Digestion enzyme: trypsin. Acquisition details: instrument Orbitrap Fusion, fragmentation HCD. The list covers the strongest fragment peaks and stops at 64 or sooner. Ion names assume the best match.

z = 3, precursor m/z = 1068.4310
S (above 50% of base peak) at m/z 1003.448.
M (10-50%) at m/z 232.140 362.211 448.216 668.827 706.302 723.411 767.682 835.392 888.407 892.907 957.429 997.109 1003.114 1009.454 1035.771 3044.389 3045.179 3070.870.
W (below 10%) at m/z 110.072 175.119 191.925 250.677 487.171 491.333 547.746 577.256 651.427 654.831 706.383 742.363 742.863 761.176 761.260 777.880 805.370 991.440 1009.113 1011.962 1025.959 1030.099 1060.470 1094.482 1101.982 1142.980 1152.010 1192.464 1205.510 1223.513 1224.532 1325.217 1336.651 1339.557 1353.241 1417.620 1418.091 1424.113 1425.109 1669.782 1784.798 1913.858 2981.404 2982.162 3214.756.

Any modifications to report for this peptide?
Yes. On the peptide: a TMTpro tag on the N-terminus, phosphorylation on S16 and phosphorylation on T17.

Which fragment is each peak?
175.119 [y1+], 232.140 [y2+], 448.216 [y4+], 577.256 [y5+], 706.302 [y6+], 805.370 [y7+], 723.411 [b3+], 362.211 [b3++], 1336.651 [b9+], 668.827 [b9++], 742.363 [b10++], 777.880 [b11++], 1669.782 [b12+], 835.392 [b12++], 1784.798 [b13+], 892.907 [b13++], 1913.858 [b14+], 957.429 [b14++], 1025.959 [b15++], 888.407 [y8-H3PO4+], 1192.464 [y10-H3PO4+], 706.383 [b3-NH3+], 1060.470 [b16-H3PO4++], 1035.771 [precursor-H3PO4+++], 110.072 [imm(H)], 742.863 [b10++ isotope]

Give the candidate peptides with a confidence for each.
* (+304.21)-FRDPGSENEFADDEHS(+79.97)T(+79.97)VEESEGR [99%]

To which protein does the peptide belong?
Sodium channel protein type 8 subunit alpha (Scn8a, Q9WTU3), residues 574 to 597.

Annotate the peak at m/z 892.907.
m/z 892.907 is labelled b13++, which refers to the first 13 residues (FRDPGSENEFADD), charge 2+.

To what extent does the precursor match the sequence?
Error -0.5 ppm vs. calculated m/z 1068.4315.

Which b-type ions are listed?
b3, b9, b10, b11, b12, b13, b14 and b15.